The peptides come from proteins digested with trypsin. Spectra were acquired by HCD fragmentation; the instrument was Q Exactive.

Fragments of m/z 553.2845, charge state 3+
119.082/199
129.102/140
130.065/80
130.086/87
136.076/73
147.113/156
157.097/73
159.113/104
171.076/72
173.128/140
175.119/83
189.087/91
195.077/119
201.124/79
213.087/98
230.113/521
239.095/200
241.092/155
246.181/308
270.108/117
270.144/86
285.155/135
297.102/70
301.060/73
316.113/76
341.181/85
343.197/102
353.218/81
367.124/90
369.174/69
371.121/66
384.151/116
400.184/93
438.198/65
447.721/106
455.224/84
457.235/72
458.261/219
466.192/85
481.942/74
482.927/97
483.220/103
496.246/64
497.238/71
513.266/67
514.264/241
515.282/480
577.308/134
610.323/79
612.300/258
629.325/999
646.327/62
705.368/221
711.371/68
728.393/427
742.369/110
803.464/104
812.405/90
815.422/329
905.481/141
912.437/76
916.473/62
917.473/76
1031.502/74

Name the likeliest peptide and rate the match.
TQLNGLDTSVNGPDVK - 99%

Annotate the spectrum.
129.102 -> y_1-18, 130.086 -> y_1-17, 147.113 -> y_1, 171.076 -> int(TS-18), 189.087 -> int(TS), 213.087 -> b_2-17, 230.113 -> b_2, 246.181 -> y_2, 270.108 -> int(GPD), 285.155 -> int(LNG), 343.197 -> b_3, 369.174 -> int(GPDV), 384.151 -> int(NGPD), 400.184 -> int(NGLD), 458.261 -> y_4, 496.246 -> b_5-18, 497.238 -> b_5-17, 514.264 -> b_5, 515.282 -> y_5, 610.323 -> b_6-17, 612.300 -> y_6-17, 629.325 -> y_6, 711.371 -> y_7-17, 728.393 -> y_7, 742.369 -> b_7, 815.422 -> y_8, 912.437 -> b_9-18, 916.473 -> y_9, 1031.502 -> y_10

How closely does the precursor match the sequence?
Calculation gives m/z 553.2846, hence an error of -0.1 ppm.

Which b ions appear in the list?
b2, b3, b5 and b7.

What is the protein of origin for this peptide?
Acid beta-fructofuranosidase 3, vacuolar (BFRUCT3, Q43348, Arabidopsis thaliana), residues 308 to 323 (other genes whose proteins hold it: 3).